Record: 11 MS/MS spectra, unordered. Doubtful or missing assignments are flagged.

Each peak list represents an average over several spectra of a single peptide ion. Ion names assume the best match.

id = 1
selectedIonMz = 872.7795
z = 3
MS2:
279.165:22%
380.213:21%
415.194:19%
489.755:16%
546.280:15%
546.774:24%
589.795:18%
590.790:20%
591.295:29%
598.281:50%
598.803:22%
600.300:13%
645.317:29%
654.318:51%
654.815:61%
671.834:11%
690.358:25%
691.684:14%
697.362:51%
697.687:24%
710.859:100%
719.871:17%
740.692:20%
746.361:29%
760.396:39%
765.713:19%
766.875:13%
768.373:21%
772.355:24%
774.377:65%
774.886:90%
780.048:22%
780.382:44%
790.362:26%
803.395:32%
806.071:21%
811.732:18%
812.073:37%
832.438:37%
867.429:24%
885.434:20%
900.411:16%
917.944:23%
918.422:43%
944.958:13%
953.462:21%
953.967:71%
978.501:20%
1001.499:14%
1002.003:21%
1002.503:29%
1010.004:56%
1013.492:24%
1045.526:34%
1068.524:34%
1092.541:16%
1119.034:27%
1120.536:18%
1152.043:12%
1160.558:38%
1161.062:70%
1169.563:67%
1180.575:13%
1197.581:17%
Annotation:
mz,ion
279.165,y2
380.213,y3
598.281,y5
1068.524,y10
760.396,b9
978.501,b11
489.755,b11++
1092.541,b12
546.774,b12++
654.318,b14++
710.859,b15++
774.886,b16++
803.395,b17++
917.944,b19++
953.462,b20++
1010.004,b21++
1045.526,b22++
1119.034,b23++
1169.563,b24++
645.317,b14-H2O++
944.958,b20-NH3++
1001.499,b21-NH3++
1160.558,b24-H2O++
1161.062,b24-NH3++
654.815,b14++ isotope
1002.003,b21-NH3++ isotope
1002.503,b21-NH3++ 2nd isotope
Peptide: GHGPAAVVAAFNSQLQGTQAIAM(ox)TLF, 0.99
Modifications: oxidation on M23 | Bond coverage: 13 of 25

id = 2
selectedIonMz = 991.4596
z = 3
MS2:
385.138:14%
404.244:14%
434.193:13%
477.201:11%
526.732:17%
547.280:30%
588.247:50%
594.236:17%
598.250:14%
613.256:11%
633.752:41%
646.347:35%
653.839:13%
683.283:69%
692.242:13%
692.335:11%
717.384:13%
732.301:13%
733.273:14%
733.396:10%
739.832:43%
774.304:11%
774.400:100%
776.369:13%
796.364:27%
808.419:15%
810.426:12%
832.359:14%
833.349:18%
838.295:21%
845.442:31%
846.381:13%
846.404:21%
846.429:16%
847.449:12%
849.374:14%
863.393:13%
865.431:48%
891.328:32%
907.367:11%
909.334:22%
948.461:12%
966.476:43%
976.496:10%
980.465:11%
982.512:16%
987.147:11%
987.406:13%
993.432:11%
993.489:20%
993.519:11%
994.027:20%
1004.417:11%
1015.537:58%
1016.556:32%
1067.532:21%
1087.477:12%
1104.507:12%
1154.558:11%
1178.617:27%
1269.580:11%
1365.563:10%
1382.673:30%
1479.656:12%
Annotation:
mz,ion
434.193,y4
547.280,y5
646.347,y6
717.384,y7
774.400,y8
845.442,y9
1015.537,y11
1178.617,y12
653.839,y13++
594.236,b5
838.295,b7
909.334,b8
846.404,y17-NH3++
891.328,b8-H2O
1004.417,b9-H2O
1016.556,y11 isotope
Peptide: EFSTEDEAIELAN(deam)DTQYGLAGAVISGDR, 0.60; else EFSTEDEAIELANDTQ(deam)YGLAGAVISGDR, 0.30

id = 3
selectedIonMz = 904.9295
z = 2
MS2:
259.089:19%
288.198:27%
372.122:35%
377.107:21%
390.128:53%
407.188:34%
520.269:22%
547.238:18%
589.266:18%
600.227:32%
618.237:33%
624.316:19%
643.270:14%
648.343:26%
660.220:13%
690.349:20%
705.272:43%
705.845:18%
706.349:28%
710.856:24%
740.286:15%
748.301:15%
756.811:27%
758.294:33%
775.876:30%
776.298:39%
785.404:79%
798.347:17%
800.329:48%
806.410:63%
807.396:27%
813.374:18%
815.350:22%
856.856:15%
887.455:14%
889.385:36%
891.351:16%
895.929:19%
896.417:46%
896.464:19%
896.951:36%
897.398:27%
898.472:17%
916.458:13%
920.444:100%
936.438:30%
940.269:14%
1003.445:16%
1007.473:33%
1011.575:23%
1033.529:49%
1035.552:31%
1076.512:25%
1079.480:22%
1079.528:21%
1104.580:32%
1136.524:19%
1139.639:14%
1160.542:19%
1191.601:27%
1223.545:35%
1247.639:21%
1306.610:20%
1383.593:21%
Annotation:
mz,ion
288.198,y2
648.343,y5
806.410,y7
920.444,y8
1033.529,y9
1104.580,y10
1191.601,y11
1306.610,y12
775.876,y14++
259.089,b2
390.128,b3
618.237,b5
705.272,b6
776.298,b7
889.385,b8
1003.445,b9
372.122,b3-H2O
600.227,b5-H2O
758.294,b7-H2O
748.301,a7
895.929,p-H2O++
896.417,p-NH3++
Peptide: EEMLDSAINGTM(ox)NVLR, 0.99
Modifications: oxidation on M12 | Bond coverage: 10 of 15

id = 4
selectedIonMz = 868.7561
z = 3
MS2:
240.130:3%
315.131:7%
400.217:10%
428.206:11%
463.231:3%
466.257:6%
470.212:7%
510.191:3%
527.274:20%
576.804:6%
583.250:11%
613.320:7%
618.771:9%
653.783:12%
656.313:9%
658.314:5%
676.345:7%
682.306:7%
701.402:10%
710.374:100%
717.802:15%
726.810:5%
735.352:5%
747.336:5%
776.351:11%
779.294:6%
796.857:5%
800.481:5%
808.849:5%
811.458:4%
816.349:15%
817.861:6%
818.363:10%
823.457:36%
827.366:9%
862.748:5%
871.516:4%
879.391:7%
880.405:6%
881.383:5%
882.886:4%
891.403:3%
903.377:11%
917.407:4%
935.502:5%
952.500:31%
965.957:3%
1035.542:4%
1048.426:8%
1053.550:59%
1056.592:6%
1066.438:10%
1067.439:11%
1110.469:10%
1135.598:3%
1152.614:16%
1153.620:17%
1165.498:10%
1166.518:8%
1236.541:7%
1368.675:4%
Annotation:
mz,ion
466.257,y4
613.320,y5
710.374,y6
823.457,y7
952.500,y8
1053.550,y9
1152.614,y10
576.804,y10++
1368.675,y12
315.131,b4
428.206,b5
527.274,b6
656.313,b7
816.349,b8
903.377,b9
1066.438,b10
1165.498,b11
1236.541,b12
1035.542,y9-H2O
1135.598,y10-NH3
676.345,y12-NH3++
965.957,y17-H2O++
1048.426,b10-H2O
400.217,a5
862.748,p-H2O+++
463.231,internal PFFA
510.191,internal C(cam)SYV
1067.439,b10 isotope
1153.620,y10 isotope
1166.518,b11 isotope
Peptide: GEAGIVEC(cam)SYVASEVTELPFFATK, 0.99
Modifications: carbamidomethylation on C8 | Bond coverage: 16 of 23

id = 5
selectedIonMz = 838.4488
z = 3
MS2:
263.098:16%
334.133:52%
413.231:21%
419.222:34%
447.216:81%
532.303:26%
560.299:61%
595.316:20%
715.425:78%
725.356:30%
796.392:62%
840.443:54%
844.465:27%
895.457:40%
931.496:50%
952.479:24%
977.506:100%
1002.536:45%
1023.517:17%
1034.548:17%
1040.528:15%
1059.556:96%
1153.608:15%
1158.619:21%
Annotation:
mz,ion
715.425,y7
844.465,y8
931.496,y9
1002.536,y10
1059.556,y11
1158.619,y12
977.506,y21++
263.098,b2
334.133,b3
447.216,b4
560.299,b5
1040.528,b11
1153.608,b12
419.222,a4
532.303,a5
413.231,internal DAIL
Peptide: FDAILPPGTGAIMAVGASEPTIVGTK, 0.90
Modifications: none | Bond coverage: 12 of 25

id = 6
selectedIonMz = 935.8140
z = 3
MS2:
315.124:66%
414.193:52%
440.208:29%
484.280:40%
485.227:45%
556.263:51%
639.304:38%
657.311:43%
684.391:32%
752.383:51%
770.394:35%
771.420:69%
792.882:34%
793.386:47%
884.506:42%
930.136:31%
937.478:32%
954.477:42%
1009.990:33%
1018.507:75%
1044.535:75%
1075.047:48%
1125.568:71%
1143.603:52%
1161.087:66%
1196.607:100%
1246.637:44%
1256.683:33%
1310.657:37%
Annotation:
mz,ion
484.280,y4
684.391,y6
771.420,y7
884.506,y8
1044.535,y9
1143.603,y10
1256.683,y11
954.477,y16++
1018.507,y17++
1075.047,y18++
1125.568,y19++
1161.087,y20++
1196.607,y21++
1310.657,y23++
315.124,b3
414.193,b4
485.227,b5
556.263,b6
657.311,b7
770.394,b8
1009.990,y17-NH3++
639.304,b7-H2O
752.383,b8-H2O
Peptide: GQEVAATIQC(cam)YQSLIVC(cam)LSSISHLK, 0.99
Modifications: carbamidomethylation on C10 and carbamidomethylation on C17 | Bond coverage: 15 of 24

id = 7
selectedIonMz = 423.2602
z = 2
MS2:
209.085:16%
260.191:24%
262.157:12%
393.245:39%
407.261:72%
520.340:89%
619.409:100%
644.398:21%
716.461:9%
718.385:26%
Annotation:
mz,ion
260.191,y2
407.261,y3
520.340,y4
619.409,y5
716.461,y6
209.085,b2-H2O
Peptide: EPVLFLK, 0.99
Modifications: none | Bond coverage: 5 of 6

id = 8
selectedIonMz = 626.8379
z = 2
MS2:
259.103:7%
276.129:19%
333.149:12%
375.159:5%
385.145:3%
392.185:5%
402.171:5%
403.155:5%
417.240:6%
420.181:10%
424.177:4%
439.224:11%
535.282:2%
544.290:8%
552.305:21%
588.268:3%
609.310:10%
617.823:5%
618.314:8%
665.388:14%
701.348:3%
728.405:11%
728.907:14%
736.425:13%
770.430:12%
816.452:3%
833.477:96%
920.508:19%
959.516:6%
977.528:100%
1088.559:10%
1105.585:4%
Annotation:
mz,ion
439.224,y3
552.305,y4
665.388,y5
736.425,y6
833.477,y7
417.240,y7++
920.508,y8
977.528,y9
1105.585,y10
276.129,b2
333.149,b3
420.181,b4
588.268,b6
701.348,b7
535.282,y4-NH3
816.452,y7-NH3
959.516,y9-H2O
1088.559,y10-NH3
544.290,y10-H2O++
259.103,b2-NH3
402.171,b4-H2O
403.155,b4-NH3
392.185,a4
617.823,p-H2O++
618.314,p-NH3++
Peptide: FQGSPAIITYR, 0.99
Modifications: none | Bond coverage: 8 of 10

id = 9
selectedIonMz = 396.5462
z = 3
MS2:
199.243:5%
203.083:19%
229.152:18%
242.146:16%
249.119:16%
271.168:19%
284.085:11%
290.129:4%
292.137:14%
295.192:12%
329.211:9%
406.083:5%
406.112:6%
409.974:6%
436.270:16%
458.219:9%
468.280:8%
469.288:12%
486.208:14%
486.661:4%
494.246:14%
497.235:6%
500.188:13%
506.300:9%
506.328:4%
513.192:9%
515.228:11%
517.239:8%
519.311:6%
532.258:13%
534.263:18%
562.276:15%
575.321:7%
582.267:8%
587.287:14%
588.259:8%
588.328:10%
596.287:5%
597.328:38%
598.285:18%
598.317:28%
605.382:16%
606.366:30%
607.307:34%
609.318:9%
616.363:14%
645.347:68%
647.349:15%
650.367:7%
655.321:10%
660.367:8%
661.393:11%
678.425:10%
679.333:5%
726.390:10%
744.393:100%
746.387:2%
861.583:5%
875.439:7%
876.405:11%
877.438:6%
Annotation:
mz,ion
597.328,y5
744.393,y6
875.439,y7
242.146,b3
726.390,y6-H2O
Peptide: GLAAMFEAHLK, 0.99
Modifications: none | Bond coverage: 4 of 10 | Protein match: Pentatricopeptide repeat-containing protein ATP4, chloroplastic (ATP4, B4F8Z1)

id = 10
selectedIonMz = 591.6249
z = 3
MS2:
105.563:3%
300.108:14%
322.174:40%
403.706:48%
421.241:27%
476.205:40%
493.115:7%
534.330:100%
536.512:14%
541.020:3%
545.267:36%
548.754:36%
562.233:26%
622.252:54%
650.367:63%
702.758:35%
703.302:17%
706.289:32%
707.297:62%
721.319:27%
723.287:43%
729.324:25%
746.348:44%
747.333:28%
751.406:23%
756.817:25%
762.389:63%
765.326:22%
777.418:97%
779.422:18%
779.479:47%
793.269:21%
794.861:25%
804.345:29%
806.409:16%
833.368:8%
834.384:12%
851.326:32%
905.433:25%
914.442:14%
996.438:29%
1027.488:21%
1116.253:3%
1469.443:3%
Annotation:
mz,ion
322.174,y2
421.241,y3
534.330,y4
777.418,y6
1027.488,y8
545.267,b5
746.348,b7
833.368,b8
996.438,b9
729.324,b7-NH3
Peptide: GKFPDSNSYQDLVFR, 0.90
Modifications: none | Bond coverage: 7 of 14

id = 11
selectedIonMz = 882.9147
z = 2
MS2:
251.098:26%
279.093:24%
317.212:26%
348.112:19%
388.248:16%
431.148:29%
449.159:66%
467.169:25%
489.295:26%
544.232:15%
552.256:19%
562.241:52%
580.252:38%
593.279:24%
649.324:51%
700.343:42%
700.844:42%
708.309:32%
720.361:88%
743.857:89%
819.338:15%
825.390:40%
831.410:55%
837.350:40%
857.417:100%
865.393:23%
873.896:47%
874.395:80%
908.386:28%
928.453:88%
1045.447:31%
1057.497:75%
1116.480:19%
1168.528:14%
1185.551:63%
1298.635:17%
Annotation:
mz,ion
317.212,y3
388.248,y4
489.295,y5
649.324,y6
720.361,y7
857.417,y8
928.453,y9
1057.497,y10
1185.551,y11
593.279,y11++
1298.635,y12
700.343,y13++
743.857,y14++
825.390,y15++
279.093,b2
467.169,b4
580.252,b5
708.309,b6
837.350,b7
908.386,b8
1045.447,b9
1116.480,b10
1168.528,y11-NH3
348.112,b3-H2O
449.159,b4-H2O
562.241,b5-H2O
819.338,b7-H2O
251.098,a2
552.256,a5
873.896,p-H2O++
874.395,p-NH3++
700.844,y13++ isotope
Peptide: DYSTLQEAHAC(cam)TAGLK, 0.99
Modifications: carbamidomethylation on C11 | Bond coverage: 13 of 15

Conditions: Material from Zea mays was analysed. Method used for fragmentation: CID.